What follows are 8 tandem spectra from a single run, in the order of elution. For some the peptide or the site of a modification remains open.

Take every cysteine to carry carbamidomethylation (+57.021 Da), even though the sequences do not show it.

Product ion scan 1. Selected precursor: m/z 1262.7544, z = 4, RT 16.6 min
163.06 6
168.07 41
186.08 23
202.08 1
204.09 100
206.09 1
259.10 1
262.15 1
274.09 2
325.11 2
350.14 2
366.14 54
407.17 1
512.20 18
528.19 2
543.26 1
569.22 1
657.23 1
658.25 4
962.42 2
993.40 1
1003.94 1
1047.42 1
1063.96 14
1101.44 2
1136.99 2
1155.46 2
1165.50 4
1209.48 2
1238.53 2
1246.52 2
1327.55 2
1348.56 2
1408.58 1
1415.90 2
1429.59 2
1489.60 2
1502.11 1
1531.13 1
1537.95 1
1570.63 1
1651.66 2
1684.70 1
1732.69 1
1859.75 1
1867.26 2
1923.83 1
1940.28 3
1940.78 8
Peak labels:
262.15,y2 +SR
543.26,y5 +SGH
202.08,b2 +NS
259.10,b3 +G
1732.69,b17-NH3
168.07,ox HexNAc-2H2O
186.08,ox HexNAc-H2O
204.09,ox HexNAc
274.09,ox NeuAc-H2O
366.14,ox HexHexNAc
512.20,ox HexHexNAcFuc
528.19,ox Hex2HexNAc
657.23,ox HexHexNAcNeuAc
962.42,Y0²⁺
1063.96,Y1²⁺
1136.99,Y1+Fuc²⁺
1165.50,Y2²⁺
1238.53,Y2+Fuc²⁺
1246.52,Y3²⁺
1327.55,Y4²⁺
1408.58,Y5²⁺
1923.83,Y0
Leading candidate: NSGLYTCQANNSASGHSR, glycosylated (about 3123 Da of glycan, composition uncertain), taking the precursor as the M+1 isotope peak
Match probability: 90%

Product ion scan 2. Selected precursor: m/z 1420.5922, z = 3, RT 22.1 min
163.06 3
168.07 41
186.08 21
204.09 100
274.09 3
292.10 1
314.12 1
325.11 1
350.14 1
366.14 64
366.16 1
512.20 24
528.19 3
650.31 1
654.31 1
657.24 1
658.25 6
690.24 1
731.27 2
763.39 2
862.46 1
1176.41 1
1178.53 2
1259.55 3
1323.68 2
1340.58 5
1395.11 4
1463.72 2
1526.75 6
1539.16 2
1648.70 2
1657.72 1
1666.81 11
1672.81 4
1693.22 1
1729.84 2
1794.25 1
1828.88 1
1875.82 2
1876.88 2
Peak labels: none
Leading candidate: not identified

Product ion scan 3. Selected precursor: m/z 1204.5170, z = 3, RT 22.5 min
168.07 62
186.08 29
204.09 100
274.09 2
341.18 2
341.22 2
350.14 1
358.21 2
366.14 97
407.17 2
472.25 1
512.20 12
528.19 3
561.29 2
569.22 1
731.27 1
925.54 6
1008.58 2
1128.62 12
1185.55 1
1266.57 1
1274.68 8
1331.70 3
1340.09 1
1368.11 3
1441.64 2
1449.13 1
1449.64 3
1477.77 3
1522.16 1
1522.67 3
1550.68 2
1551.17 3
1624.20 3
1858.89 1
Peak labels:
358.21,y3 +PNK
472.25,y4 +N
341.22,b3 +LLN
341.18,y3-NH3
168.07,ox HexNAc-2H2O
186.08,ox HexNAc-H2O
204.09,ox HexNAc
366.14,ox HexHexNAc
512.20,ox HexHexNAcFuc
528.19,ox Hex2HexNAc
925.54,Y0
1128.62,Y1
1274.68,Y1+Fuc
1331.70,Y2
1477.77,Y2+Fuc
Leading candidate: LLNINPNK plus an N-glycan near 2686 Da; its composition is open
Match probability: 90%

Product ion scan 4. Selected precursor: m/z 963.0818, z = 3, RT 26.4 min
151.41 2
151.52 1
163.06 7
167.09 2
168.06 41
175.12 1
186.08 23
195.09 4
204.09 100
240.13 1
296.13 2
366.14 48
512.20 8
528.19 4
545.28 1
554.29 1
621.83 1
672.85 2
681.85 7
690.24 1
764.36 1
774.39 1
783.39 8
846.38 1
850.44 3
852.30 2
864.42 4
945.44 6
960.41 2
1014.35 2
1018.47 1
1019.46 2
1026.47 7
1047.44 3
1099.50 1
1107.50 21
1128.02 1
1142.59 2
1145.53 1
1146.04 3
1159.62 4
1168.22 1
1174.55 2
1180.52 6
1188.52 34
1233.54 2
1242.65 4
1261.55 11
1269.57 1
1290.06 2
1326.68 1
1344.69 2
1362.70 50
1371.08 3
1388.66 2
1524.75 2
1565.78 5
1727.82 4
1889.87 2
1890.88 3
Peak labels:
175.12,y1 +R
195.09,b2 +GH
296.13,b3 +T
167.09,a2
168.06,ox HexNAc-2H2O
186.08,ox HexNAc-H2O
204.09,ox HexNAc
366.14,ox HexHexNAc
512.20,ox HexHexNAcFuc
528.19,ox Hex2HexNAc
681.85,Y1²⁺
783.39,Y2²⁺
864.42,Y3²⁺
945.44,Y4²⁺
1026.47,Y5²⁺
1159.62,Y0
1362.70,Y1
1565.78,Y2
1727.82,Y3
1889.87,Y4
1890.88,Y4 iso1
Leading candidate: GHTLTLN[Glycan:HexNAc3Hex6Fuc1]FTR
Match probability: 90%
Modifications: an N-glycan of composition HexNAc3Hex6Fuc1 on N7; Molecular formula: C117H191N19O64; Precursor mass error: -1.4 ppm; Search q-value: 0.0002

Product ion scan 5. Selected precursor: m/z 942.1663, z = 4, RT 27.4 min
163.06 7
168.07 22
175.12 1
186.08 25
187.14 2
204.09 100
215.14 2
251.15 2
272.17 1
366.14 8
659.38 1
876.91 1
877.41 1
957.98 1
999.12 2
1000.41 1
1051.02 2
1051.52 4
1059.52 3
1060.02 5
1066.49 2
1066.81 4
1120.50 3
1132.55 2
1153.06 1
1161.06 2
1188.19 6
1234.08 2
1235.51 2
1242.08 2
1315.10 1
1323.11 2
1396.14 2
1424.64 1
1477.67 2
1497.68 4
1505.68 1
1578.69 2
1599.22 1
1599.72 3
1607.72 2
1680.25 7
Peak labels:
175.12,y1 +R
272.17,y2 +P
659.38,y6
251.15,b2 +IH
1497.68,b14-H2O
168.07,ox HexNAc-2H2O
186.08,ox HexNAc-H2O
204.09,ox HexNAc
366.14,ox HexHexNAc
957.98,Y0²⁺
1059.52,Y1²⁺
1132.55,Y1+Fuc²⁺
1161.06,Y2²⁺
1234.08,Y2+Fuc²⁺
1242.08,Y3²⁺
1323.11,Y4²⁺
187.14,int. LT-CO
215.14,int. LT
1060.02,Y1²⁺ iso1
Leading candidate: IHMDCSN[Glycan:HexNAc6Hex3Fuc1]LTALATSKPR
Match probability: 90%
Modifications: an N-glycan of composition HexNAc6Hex3Fuc1 on N7; Molecular formula: C151H253N31O75S2; Precursor mass error: -0.4 ppm; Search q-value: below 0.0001

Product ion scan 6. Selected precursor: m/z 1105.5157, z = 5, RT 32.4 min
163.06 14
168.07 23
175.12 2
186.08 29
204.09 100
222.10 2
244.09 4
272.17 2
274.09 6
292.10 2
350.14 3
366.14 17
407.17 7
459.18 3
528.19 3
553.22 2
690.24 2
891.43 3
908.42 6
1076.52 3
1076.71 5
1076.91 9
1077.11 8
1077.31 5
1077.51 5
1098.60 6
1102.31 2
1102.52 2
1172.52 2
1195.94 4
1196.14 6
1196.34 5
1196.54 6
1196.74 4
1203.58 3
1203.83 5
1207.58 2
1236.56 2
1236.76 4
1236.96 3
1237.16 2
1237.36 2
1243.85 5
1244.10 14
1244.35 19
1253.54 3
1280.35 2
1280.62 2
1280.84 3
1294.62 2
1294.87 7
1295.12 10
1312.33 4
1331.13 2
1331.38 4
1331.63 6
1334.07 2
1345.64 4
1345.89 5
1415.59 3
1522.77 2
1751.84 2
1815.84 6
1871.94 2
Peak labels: none
Leading candidate: no peptide assigned

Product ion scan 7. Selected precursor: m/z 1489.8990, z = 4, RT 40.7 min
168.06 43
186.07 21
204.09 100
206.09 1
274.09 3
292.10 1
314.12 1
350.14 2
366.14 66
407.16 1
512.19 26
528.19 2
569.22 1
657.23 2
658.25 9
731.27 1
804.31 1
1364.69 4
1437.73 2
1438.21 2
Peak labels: none
Leading candidate: no reliable match

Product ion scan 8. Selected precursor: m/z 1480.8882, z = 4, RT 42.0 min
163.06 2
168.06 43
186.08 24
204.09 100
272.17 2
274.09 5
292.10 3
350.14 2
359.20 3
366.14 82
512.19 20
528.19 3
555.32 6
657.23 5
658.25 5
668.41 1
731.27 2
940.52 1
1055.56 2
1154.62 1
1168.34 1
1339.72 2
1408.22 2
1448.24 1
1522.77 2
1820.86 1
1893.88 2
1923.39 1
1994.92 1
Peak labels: none
Leading candidate: no confident match

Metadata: Protease: trypsin. Fragmentation type: HCD.